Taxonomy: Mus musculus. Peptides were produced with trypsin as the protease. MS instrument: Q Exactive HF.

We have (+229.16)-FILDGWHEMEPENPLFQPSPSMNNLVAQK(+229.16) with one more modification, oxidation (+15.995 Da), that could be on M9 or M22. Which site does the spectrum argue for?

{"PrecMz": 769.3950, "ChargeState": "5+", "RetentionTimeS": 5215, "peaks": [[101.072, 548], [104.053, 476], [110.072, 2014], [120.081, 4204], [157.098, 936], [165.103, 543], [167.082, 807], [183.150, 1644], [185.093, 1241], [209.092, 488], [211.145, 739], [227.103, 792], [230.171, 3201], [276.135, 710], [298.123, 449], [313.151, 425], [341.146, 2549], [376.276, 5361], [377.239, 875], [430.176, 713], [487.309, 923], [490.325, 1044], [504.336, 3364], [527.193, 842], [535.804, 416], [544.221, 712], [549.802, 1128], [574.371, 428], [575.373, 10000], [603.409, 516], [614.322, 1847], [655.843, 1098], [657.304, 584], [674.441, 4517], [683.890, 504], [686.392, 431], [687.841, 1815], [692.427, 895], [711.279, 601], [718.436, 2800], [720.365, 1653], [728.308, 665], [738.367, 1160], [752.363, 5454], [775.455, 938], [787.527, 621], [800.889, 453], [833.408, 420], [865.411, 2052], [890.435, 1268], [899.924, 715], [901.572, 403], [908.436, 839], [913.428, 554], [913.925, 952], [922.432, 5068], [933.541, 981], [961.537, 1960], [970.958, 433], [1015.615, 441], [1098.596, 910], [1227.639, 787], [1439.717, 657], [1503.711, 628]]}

b10^2 at 752.363, b12^2 at 865.411 and b13^2 at 922.432 will fit M9 but will not fit M22. Localized to M9: (+229.16)-FILDGWHEM(+15.99)EPENPLFQPSPSMNNLVAQK(+229.16).

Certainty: 99%
Explained peaks:
| m/z | ion |
|---|---|
| 575.373 | y3 |
| 752.363 | b10^2 |
| 376.276 | y1 |
| 922.432 | b13^2 |
| 674.441 | y4 |
| 120.081 | F immonium |
| 504.336 | y2 |
| 230.171 | whole tag |
| 718.436 | b4 |
| 341.146 | internal PEN |
| 865.411 | b12^2 |
| 110.072 | H immonium |
| 961.537 | b6 |
| 614.322 | b8^2 |
| 687.841 | b9^2 |
| 183.150 | internal PL-CO |
| 185.093 | internal PS |
| 549.802 | b7^2 |
| 490.325 | b2 |
| 933.541 | a6 |
| 913.925 | b13-NH3^2 |
| 775.455 | b5 |
| 157.098 | internal PS-CO |
| 487.309 | y2-NH3 |
| 1098.596 | b7 |
| 377.239 | b1 |
| 167.082 | internal PS-H2O |
| 227.103 | internal EP |
| 1227.639 | b8 |
| 211.145 | internal PL |
| 430.176 | internal PSMN |
| 544.221 | internal PSMNN |
| 276.135 | internal FQ |
| 1439.717 | b10-CH4SO |
| 1503.711 | b10 |
| 787.527 | y5 |
| 657.304 | internal PSMNNL |
| 913.428 | b13-H2O^2 |
| 101.072 | Q immonium |
| 603.409 | b3 |
| 209.092 | internal EP-H2O |
| 104.053 | M immonium |
| 800.889 | b11^2 |
| 1015.615 | y7 |
| 970.958 | b14^2 |
| 313.151 | internal QPS |
| 901.572 | y6 |